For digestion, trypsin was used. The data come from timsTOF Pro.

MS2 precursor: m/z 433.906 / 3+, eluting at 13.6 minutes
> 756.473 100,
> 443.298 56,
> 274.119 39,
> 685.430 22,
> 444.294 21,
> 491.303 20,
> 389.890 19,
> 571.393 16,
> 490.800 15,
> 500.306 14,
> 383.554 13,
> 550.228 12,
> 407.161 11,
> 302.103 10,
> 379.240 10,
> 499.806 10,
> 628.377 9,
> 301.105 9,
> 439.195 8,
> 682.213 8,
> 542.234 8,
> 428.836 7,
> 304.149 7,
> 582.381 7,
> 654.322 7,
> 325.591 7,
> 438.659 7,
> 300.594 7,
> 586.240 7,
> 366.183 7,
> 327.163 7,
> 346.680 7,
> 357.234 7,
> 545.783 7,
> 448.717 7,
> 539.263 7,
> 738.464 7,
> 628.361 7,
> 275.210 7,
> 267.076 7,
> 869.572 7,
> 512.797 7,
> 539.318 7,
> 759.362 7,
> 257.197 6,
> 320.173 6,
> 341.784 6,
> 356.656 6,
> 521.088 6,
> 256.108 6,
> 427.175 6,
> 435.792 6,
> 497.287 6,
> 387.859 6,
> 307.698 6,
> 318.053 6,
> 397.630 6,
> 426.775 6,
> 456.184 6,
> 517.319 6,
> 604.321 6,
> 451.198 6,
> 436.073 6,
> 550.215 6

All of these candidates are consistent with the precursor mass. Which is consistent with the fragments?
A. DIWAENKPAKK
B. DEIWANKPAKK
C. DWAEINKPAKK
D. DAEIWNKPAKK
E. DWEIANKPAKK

It is E, DWEIANKPAKK. The number of matched b and y ions is 4 for A, 5 for B, 5 for C, 4 for D and 7 for E.

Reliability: almost certain
Identified fragments: 257.20 is y2-H2O | 274.12 is a2 | 275.21 is y2 | 426.78 is y8-NH3^2 | 443.30 is y4 | 490.80 is y9-H2O^2 | 499.81 is y9^2 | 571.39 is y5 | 685.43 is y6 | 756.47 is y7 | 869.57 is y8